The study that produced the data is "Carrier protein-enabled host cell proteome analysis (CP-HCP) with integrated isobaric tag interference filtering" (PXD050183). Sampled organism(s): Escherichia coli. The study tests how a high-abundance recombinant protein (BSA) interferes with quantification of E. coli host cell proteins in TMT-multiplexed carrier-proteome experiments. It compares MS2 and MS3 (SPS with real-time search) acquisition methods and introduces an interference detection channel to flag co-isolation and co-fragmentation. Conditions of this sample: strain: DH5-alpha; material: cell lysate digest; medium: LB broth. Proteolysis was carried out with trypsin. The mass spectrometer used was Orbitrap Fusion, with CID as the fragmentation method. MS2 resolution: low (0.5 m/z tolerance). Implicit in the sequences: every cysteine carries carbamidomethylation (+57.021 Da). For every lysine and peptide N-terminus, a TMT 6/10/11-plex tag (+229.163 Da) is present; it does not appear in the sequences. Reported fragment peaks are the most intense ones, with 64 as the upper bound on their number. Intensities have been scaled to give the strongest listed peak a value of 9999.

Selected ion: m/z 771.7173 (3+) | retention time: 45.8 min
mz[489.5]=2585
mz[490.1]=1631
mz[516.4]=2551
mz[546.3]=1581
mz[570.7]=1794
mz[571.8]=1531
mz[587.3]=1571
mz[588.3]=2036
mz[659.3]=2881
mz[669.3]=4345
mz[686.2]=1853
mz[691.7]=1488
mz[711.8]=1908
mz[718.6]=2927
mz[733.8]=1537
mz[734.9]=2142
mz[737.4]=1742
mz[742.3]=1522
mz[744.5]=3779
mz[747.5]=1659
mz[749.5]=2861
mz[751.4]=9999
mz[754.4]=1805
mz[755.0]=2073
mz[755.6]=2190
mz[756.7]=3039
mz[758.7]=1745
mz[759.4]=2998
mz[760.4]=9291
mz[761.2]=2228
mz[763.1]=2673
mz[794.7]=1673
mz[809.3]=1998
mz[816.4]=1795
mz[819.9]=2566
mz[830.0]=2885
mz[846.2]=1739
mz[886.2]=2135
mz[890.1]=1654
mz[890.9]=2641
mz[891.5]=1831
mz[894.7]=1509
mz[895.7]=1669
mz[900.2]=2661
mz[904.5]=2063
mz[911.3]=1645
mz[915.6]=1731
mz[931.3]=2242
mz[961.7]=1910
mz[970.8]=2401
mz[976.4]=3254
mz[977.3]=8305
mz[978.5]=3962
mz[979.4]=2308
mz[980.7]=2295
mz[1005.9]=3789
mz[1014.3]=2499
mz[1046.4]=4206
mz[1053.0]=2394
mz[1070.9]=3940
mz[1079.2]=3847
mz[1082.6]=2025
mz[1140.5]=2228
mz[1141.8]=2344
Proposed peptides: {"QTSLNGFYQDNGGDADLLR": "98%"}
Modifications: only the fixed ones | Formula: C96[13C]4H154N27[15N]O35 | Precursor mass error: +2.8 ppm | Matched intensity: 19% | Cleavages seen: 7 of 18 | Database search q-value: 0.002 | Protein's organism: Escherichia coli | Order taken from the database: Q1-S3, N5-F7, Q9-N11, G13-A15, D16-R19
Peak identities:
ion	m/z
b7	977.3
y12 2+	669.3
y7	759.4
b4	659.3
b11 2+	749.5
y4	516.4
b8	1140.5
y8	816.4
b3	546.3
y5 or y11 2+	587.3
y13 2+ or y7-NH3	742.3